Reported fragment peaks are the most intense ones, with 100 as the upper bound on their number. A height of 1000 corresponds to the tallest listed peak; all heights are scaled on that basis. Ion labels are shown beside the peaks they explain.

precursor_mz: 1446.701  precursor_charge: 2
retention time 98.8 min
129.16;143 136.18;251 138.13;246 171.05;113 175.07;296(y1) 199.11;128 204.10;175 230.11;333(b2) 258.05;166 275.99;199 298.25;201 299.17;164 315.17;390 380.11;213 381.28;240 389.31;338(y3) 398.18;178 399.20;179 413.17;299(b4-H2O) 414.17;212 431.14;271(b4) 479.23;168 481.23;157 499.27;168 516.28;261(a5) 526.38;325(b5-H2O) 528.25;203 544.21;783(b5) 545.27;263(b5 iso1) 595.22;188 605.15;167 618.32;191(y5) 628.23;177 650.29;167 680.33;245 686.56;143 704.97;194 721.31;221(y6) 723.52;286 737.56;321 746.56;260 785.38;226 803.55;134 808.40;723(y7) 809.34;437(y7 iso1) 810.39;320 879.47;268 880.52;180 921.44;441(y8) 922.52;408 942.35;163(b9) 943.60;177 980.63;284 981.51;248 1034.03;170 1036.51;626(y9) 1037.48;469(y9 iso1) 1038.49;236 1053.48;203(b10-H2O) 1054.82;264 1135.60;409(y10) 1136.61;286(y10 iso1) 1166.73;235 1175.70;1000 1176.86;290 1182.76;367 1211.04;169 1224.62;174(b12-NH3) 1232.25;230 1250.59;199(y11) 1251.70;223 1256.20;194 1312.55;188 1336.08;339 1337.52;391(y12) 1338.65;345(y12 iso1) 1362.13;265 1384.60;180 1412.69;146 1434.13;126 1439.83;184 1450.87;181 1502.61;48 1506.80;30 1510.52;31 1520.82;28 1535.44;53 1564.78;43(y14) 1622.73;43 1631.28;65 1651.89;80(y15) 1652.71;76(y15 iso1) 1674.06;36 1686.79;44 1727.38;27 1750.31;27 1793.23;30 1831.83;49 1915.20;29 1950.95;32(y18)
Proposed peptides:
- TQSNLPTSLEGLSNLSDVDLSCNDLTR (confidence 0.99)
Modified residues: none; Elemental formula: C118H198N34O48S; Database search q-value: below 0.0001; From protein: Protein flightless-1 homolog (Flii, Q9JJ28); Location: 211-237; Residues the ladder does not order: T1-Q2, S3-N4, P6-L9, E10-L12, N14-L15, N23-D24, L25-T26

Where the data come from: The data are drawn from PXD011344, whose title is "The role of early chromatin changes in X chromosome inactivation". Sample species: Mus musculus. The proteins had been digested by trypsin. Setup: Orbitrap Fusion, HCD. Expect fragment mass errors of up to 0.5 m/z.